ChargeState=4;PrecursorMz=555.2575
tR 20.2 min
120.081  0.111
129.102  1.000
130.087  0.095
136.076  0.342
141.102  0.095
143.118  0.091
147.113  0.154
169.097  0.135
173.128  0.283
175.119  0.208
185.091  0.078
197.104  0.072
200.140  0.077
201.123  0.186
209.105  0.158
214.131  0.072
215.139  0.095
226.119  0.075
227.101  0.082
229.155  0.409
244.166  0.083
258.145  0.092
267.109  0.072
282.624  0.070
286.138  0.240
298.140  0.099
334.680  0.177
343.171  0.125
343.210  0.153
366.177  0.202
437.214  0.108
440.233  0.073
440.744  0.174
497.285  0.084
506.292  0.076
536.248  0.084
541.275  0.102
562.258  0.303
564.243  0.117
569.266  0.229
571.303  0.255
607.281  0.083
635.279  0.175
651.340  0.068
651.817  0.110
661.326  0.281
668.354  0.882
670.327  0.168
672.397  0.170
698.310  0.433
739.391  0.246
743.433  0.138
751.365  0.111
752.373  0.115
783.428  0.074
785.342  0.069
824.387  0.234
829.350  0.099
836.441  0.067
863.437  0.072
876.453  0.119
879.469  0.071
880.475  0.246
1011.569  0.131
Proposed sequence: GREPEEMSPAEEHAPPMPAR, 99%
Modified residues: none
Matched intensity: 34%
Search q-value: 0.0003
Protein match: Actin binding protein (AA0117_g3020, A0A177D5F6)
Explained peaks: 175.119: y1 | 343.210: y3 | 571.303: y5 | 668.354: y6 | 334.680: y6++ | 739.391: y7 | 876.453: y8 | 651.817: y12++ | 214.131: b2 | 343.171: b3 | 569.266: b5 | 698.310: b6 | 829.350: b7 | 197.104: b2-NH3 | 541.275: a5 | 298.140: internal-PAE | 564.243: internal-PAEEH | 635.279: internal-PAEEHA

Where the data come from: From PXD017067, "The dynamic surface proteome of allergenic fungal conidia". Protein digestion was performed with trypsin. MS/MS acquired on Q Exactive.